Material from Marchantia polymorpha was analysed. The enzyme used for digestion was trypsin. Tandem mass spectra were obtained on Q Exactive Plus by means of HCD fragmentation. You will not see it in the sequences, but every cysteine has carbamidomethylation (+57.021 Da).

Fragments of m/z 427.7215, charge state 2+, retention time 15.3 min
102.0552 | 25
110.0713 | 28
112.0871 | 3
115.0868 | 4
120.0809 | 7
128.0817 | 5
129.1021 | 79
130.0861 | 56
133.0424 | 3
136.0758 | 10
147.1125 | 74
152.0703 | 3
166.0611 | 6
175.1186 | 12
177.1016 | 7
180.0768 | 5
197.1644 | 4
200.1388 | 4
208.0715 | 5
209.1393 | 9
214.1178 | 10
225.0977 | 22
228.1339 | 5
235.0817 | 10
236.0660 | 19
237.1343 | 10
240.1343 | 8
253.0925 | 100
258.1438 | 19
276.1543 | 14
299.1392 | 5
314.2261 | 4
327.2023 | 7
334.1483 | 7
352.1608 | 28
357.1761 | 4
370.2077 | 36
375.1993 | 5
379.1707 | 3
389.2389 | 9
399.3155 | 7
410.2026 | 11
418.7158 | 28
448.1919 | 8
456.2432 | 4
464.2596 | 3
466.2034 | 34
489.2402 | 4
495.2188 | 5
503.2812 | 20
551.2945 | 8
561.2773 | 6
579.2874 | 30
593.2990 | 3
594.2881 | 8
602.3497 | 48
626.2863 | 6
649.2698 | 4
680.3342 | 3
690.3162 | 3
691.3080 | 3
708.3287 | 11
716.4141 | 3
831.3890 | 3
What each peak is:
y1 147.1125
y2 276.1543
y3 389.2389
y4 503.2812
y5 602.3497
y6++ 370.2077
b2 253.0925
b3 352.1608
b4 466.2034
b5 579.2874
b6 708.3287
y1-H2O 129.1021
y1-NH3 130.0861
y2-H2O 258.1438
b2-H2O 235.0817
b3-H2O 334.1483
b4-H2O 448.1919
b5-H2O 561.2773
b6-H2O 690.3162
b6-NH3 691.3080
a2 225.0977
a5 551.2945
a6 680.3342
p-H2O++ 418.7158
internal NL-CO 200.1388
internal HV-CO 209.1393
internal VN 214.1178
internal NL 228.1339
internal HV 237.1343
internal VNL 327.2023
internal NLE 357.1761
internal VNLE 456.2432
internal HVNL 464.2596
Imm-E 102.0552
Imm-H 110.0713
Suggested sequence: DHVNLEK (99%)
Mods: none
Molecular formula: C36H59N11O13
Theoretical neutral mass: 853.4294 Da
Intensity explained: 82%
Bonds covered: 6 of 6
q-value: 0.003
Termini: one end was not made by the enzyme
Stretches of unproven order: none